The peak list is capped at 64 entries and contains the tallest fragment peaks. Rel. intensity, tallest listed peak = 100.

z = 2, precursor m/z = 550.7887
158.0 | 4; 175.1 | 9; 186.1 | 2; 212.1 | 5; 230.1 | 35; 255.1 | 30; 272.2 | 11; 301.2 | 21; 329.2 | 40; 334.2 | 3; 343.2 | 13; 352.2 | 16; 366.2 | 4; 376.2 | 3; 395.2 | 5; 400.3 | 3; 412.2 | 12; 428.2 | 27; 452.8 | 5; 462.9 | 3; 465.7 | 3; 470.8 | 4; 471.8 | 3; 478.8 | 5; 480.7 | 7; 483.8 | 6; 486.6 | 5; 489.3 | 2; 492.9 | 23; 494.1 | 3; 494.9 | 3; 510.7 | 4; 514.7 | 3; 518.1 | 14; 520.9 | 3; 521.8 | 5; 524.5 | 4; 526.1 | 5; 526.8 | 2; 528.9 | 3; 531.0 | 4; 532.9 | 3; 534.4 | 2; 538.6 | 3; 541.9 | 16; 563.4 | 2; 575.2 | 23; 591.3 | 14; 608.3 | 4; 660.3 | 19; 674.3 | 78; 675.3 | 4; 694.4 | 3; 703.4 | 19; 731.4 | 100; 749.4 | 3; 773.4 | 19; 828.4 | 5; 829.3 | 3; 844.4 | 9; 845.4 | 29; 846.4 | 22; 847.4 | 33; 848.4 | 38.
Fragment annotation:
- 175.1: y(1)
- 272.2: y(2)
- 343.2: y(3)
- 329.2: b(1)
- 428.2: b(2)
- 591.3: b(3)
- 158.0: y(1)-NH3
- 255.1: y(2)-NH3
- 412.2: y(4)-H3PO4
- 575.2: y(5)-H3PO4
- 674.3: y(6)-H3PO4
- 660.3: b(4)-H3PO4
- 731.4: b(5)-H3PO4
- 828.4: b(6)-H3PO4
- 301.2: a(1)
- 400.3: a(2)
- 563.4: a(3)
- 541.9: p-H2O^2
- 675.3: y(6)-H3PO4 M+1
Sequence: [TMT6plex]-VVYS[Phospho]APR (99%)
Formula: C44[13C]4H79N11[15N]O15P
Calculated monoisotopic mass: 1099.5630 Da
Bonds covered: 6 of 6
Protein: Claudin-3 (CLDN3, O15551)
Residues: 196-202
Organism: Homo sapiens

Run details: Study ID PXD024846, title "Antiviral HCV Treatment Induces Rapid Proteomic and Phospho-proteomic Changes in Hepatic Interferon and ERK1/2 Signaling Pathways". Species of origin: Homo sapiens. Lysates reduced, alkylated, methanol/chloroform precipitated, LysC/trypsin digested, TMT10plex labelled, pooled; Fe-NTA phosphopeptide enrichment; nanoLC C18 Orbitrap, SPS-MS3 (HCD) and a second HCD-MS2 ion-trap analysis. Sample conditions: material: liver biopsy; clinical group: chronic hepatitis C virus infection; treatment: before and after direct-acting antiviral therapy mixed in TMT plex. What were the spectra measured on? Orbitrap Fusion. Fragment m/z values are accurate only to about 0.5.